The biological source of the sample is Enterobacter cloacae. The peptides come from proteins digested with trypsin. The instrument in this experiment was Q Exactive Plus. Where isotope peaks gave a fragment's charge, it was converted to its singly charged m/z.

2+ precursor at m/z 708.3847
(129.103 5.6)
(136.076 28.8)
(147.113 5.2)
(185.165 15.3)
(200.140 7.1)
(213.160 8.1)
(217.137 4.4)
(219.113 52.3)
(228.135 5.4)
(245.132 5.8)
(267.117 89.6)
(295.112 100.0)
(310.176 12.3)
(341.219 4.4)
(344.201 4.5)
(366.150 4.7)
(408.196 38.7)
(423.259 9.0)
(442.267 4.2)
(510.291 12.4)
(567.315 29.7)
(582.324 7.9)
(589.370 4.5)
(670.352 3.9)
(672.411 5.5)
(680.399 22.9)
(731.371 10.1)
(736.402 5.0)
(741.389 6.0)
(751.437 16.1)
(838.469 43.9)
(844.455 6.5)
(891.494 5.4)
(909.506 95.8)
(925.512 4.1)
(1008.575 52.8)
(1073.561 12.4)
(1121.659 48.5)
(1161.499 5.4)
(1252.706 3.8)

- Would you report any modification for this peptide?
  No, nothing to report.

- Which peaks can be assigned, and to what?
  147.113,y1 +K
310.176,y2 +Y
423.259,y3 +L
510.291,y4 +S
567.315,y5 +G
680.399,y6 +I
751.437,y7 +A
838.469,y8 +S
909.506,y9 +A
1008.575,y10 +V
1121.659,y11 +L
1252.706,y12 +M
295.112,b2 +YM
408.196,b3 +L
129.103,y1-18
891.494,y9-18
267.117,a2
185.165,internal LV-28
213.160,internal LV
217.137,internal ML-28
245.132,internal ML
344.201,internal MLV
136.076,imm. Y

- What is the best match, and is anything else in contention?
  YMLVASAIGSLYK
Estimated probability: 99%

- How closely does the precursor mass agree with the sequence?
  The computed m/z is 708.3838; the error is therefore +1.3 ppm.

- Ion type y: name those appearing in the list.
  y1, y2, y3, y4, y5, y6, y7, y8, y9, y10, y11 and y12.

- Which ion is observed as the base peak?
  m/z 295.112 represents b2, namely the first 2 residues (YM), charge 1+.